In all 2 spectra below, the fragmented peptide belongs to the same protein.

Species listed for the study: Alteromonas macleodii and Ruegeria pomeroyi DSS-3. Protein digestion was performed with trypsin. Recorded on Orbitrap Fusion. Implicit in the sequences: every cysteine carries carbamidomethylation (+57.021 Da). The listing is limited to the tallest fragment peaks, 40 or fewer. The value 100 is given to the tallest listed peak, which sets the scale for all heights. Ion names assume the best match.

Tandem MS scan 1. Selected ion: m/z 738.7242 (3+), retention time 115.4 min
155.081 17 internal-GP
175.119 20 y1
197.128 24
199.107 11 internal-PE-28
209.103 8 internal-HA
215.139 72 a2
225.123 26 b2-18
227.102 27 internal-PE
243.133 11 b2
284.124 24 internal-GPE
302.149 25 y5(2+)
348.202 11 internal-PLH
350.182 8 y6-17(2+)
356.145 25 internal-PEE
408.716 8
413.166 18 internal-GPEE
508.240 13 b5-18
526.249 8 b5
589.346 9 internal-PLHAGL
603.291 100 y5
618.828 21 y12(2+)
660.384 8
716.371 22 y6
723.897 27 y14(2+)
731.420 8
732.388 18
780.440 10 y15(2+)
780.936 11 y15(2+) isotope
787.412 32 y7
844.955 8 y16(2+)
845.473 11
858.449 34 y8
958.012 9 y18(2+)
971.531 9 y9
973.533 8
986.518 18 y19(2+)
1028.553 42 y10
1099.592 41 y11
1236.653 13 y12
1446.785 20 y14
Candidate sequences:
1) ELGPEELPLHAGLAALPAMER	99%

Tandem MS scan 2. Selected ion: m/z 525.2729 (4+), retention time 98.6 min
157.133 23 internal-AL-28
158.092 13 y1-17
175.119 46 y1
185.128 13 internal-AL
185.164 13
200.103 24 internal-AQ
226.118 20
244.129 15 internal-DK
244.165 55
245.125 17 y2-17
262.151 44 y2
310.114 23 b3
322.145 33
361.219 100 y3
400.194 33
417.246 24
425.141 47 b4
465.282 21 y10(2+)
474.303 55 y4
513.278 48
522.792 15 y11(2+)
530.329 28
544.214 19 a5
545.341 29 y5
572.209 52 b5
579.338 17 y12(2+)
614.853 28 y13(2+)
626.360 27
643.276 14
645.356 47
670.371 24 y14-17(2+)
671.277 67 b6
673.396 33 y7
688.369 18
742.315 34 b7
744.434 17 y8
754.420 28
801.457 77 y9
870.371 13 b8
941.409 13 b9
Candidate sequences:
1) DGHDFVAQALDKGAGAALVSR	99%
Another precursor seems to contribute: RNEILQMAMLEPK [z=3] - 244.165: y2, 400.194: b3, 513.278: b4, 626.360: b5, 688.369: y6, 754.420: b6

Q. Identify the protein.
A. UDP-N-acetylmuramoyl-tripeptide--D-alanyl-D-alanine ligase (murF, Q5LU75, Ruegeria pomeroyi).

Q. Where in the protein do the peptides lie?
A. DGHDFVAQALDKGAGAALVSR (47-67), ELGPEELPLHAGLAALPAMER (366-386).

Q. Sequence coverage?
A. 42 out of 464 residues (9%).